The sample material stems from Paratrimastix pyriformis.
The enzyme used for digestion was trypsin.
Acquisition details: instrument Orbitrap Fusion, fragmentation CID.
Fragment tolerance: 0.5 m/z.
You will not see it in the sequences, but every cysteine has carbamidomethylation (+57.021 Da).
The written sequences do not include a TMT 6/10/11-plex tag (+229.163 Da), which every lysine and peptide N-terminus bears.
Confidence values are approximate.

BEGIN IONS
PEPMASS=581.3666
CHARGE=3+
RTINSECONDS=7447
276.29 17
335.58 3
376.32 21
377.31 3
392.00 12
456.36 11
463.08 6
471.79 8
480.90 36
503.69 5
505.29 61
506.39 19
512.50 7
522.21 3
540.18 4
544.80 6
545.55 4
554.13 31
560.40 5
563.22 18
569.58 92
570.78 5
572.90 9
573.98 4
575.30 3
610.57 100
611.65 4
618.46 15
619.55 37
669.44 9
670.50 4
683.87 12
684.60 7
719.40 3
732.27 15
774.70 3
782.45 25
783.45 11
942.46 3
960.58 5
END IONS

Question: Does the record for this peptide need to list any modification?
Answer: None to report.

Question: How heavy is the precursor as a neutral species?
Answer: 1741.078 Da, from (m/z − 1.00728) × 3.

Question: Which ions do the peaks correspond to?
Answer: 376.32 (y1) | 505.29 (y2) | 618.46 (y3) | 719.40 (y4) | 960.58 (y7) | 480.90 (y7++) | 572.90 (y9++) | 456.36 (b2) | 669.44 (b5) | 782.45 (b6) | 392.00 (b6++) | 512.50 (b9++) | 563.22 (b10++) | 619.55 (b11++) | 683.87 (b12++) | 471.79 (y7-H2O++) | 554.13 (b10-H2O++) | 610.57 (b11-H2O++) | 377.31 (y1 isotope) | 506.39 (y2 isotope) | 670.50 (b5 isotope) | 783.45 (b6 isotope)

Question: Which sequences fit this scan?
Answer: ILAAALPGSTLEK - almost certain, 99%

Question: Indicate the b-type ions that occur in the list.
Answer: b2, b5, b6, b9, b10, b11 and b12.

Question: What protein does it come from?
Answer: Uncharacterized protein (PAPYR_8991, A0ABQ8U9H2), residues 163 to 175.

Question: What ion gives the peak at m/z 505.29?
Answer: That's y2 at m/z 505.29, in other words the last 2 residues (EK), charge 1+.

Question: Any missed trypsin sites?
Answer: No, none.